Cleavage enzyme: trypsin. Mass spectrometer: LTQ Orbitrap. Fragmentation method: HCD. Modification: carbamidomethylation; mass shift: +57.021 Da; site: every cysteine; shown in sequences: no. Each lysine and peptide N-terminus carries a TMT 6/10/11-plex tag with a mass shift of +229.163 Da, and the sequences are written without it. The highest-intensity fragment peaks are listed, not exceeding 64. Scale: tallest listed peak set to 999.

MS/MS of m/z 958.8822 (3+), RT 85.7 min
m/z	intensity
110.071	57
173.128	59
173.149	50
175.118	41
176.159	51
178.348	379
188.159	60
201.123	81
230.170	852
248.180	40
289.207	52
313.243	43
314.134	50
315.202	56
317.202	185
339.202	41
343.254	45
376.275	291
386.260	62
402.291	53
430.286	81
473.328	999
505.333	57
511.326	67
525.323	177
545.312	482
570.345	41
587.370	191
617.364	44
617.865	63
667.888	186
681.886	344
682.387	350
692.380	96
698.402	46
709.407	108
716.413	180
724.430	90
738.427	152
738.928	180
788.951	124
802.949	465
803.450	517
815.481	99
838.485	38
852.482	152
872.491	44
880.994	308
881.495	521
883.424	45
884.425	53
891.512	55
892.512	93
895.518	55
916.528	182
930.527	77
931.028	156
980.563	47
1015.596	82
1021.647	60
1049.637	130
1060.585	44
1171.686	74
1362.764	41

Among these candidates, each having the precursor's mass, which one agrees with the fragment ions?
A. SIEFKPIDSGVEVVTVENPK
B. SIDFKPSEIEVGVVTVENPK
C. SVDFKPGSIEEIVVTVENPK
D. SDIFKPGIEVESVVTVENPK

B, SIDFKPSEIEVGVVTVENPK.

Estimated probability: 99%
What each peak is:
int VT-CO 173.128
int VT 201.123
intact tag 230.170
a1 289.207
int PSE 314.134
b1 317.202
y1 376.275
a2 402.291
b2 430.286
y2 473.328
int FK 505.333
b5²⁺ 525.323
b3 545.312
y3-NH3 570.345
y3 587.370
b7²⁺ 617.364
b7²⁺ M+1 617.865
b8²⁺ 681.886
b8²⁺ M+1 682.387
b4 692.380
y4-H2O 698.402
y4 716.413
b9²⁺ 738.427
b9²⁺ M+1 738.928
b10²⁺ 802.949
b10²⁺ M+1 803.450
y5 815.481
b11²⁺ 852.482
b12²⁺ 880.994
b12²⁺ M+1 881.495
y6 916.528
b13²⁺ 930.527
b13²⁺ M+1 931.028
y7 1015.596
a5 1021.647
b5 1049.637
y9 1171.686
b8 1362.764